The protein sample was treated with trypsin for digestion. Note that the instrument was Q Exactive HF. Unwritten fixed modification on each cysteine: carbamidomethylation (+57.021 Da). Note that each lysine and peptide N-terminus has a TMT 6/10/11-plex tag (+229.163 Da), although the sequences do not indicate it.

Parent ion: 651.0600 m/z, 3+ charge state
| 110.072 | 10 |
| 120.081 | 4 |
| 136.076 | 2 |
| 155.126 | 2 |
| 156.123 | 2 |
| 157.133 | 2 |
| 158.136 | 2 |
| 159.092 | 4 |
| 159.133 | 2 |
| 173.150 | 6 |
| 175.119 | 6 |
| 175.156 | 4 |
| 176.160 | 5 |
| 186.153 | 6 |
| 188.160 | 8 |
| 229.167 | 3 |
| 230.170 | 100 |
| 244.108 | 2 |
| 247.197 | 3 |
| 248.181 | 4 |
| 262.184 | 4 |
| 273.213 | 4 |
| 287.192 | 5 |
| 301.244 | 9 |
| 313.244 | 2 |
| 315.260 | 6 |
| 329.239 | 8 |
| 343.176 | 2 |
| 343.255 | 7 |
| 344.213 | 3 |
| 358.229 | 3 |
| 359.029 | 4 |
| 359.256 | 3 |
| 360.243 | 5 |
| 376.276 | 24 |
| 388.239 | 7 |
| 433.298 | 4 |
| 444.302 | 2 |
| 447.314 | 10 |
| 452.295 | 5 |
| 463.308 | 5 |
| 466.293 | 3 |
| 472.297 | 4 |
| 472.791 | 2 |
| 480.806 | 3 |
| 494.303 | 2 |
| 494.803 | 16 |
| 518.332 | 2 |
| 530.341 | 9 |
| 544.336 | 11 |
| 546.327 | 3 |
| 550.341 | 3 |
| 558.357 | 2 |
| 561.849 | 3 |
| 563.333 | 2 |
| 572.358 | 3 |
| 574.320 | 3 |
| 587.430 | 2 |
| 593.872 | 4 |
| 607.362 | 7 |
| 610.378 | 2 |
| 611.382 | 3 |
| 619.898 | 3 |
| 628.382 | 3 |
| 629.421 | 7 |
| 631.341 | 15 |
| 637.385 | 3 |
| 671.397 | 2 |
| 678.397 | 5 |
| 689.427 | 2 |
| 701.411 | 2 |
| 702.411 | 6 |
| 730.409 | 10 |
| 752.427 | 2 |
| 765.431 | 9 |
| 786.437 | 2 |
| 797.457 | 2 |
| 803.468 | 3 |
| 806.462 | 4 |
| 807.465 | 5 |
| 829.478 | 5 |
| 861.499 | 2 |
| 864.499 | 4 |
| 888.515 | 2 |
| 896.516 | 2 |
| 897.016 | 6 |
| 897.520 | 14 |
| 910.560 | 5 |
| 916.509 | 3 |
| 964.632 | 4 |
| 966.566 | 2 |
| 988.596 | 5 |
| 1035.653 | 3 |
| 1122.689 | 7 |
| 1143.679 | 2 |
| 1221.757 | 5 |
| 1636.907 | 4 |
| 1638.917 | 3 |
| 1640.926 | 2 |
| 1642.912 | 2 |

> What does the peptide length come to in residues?
Length: 13 residues.

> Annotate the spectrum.
376.276 y1 +K; 463.308 y2 +S; 550.341 y3 +S; 607.362 y4 +G; 678.397 y5 +A; 765.431 y6 +S; 864.499 y7 +V; 587.430 b1 +K; 466.293 b4(2+) +GTW; 988.596 b5 +G; 494.803 b5(2+); 544.336 b6(2+) +V; 593.872 b7(2+) +V; 637.385 b8(2+) +S; 701.411 b10(2+) +AG; 628.382 b8-H2O(2+); 159.092 immonium W; 230.170 tag ion

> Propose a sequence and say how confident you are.
* KGTWGVVSAGSSK: secure, 99%

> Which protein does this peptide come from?
Titin (Ttn, A2ASS6), residues 19437 to 19449.

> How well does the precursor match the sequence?
That is an error of +3.8 ppm, since the calculated m/z is 651.0575.